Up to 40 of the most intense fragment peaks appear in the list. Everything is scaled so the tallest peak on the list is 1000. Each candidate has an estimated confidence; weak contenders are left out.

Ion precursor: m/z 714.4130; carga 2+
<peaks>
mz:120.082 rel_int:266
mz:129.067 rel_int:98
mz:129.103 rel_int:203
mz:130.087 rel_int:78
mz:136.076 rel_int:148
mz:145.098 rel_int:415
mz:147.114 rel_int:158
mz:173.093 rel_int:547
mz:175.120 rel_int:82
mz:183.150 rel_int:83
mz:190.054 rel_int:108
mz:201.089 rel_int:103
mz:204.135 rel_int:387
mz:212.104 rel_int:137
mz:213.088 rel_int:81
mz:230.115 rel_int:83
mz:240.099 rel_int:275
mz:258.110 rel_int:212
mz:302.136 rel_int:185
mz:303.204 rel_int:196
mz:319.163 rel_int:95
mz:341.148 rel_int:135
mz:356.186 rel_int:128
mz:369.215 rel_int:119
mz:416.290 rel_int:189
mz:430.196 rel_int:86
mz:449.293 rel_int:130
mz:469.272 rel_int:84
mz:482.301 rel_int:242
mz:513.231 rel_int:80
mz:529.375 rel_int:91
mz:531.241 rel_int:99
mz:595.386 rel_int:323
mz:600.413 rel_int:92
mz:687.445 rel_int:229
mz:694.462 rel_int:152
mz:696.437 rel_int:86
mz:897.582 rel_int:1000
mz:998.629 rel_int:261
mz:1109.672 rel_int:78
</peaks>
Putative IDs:
1. TAEQTPLSALLVGK (99%)
Molecular formula: C63H110N16O21 | Share of listed intensity explained: 80% | Bond coverage: 11 of 13 | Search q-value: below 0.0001 | Order not shown by the fragments: T1-A2, P6-L7
Peak assignments:
129.10,y(1)-H2O
130.09,y(1)-NH3
145.10,a(2)
147.11,y(1)
173.09,b(2)
201.09,AE internal
204.14,y(2)
212.10,QT-H2O internal
230.12,QT internal
240.10,EQ-H2O internal
258.11,EQ internal
302.14,b(3)
303.20,y(3)
369.22,PLSA internal
416.29,y(4)
430.20,b(4)
449.29,y(9)++
482.30,PLSAL internal
513.23,b(5)-H2O
529.38,y(5)
531.24,b(5)
595.39,PLSALL internal
600.41,y(6)
687.45,y(7)
897.58,y(9)
998.63,y(10)
1109.67,y(11)-NH3

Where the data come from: The analysed material came from Arabidopsis thaliana. Peptides were produced with trypsin as the protease. Mass spectrometer: Q Exactive.